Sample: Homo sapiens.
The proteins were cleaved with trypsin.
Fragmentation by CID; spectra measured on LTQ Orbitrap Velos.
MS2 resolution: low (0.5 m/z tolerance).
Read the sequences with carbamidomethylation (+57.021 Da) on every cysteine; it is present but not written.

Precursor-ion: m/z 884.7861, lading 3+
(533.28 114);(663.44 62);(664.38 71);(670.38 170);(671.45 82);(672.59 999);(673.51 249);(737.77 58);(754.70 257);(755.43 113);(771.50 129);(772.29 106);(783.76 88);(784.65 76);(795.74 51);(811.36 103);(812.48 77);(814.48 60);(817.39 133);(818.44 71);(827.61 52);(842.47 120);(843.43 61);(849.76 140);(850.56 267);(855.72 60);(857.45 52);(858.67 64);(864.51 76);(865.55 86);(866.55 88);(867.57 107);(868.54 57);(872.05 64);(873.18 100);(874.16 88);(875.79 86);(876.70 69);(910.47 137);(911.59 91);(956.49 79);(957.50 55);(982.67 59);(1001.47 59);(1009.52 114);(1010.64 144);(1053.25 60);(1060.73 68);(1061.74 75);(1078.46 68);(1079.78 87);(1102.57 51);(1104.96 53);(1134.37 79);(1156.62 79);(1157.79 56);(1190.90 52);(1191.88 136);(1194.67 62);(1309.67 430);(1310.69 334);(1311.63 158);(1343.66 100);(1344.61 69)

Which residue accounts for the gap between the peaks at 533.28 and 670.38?
Delta = 137.10; match: histidine (H) (residue mass 137.06).

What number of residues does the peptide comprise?
The peptide is 23 residues long.

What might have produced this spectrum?
RFFVNFVVGQDPGSDVAFHFNPR - 0.99

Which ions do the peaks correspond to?
533.28 y4 | 664.38 b5 | 670.38 y5 | 671.45 y5 iso1 | 672.59 y12++ | 783.76 y21+++ | 811.36 b6 | 817.39 y6 | 818.44 y6 iso1 | 872.05 y16++ | 910.47 b7 | 911.59 b7 iso1 | 1009.52 b8 | 1060.73 b19++ | 1102.57 y9 | 1194.67 b10 | 1309.67 b11 | 1310.69 b11 iso1 | 1343.66 y12 | 1344.61 y12 iso1

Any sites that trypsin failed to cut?
No cut occurred after R1, so the count is 1.

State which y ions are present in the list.
y4, y5, y6, y9, y12, y16 and y21.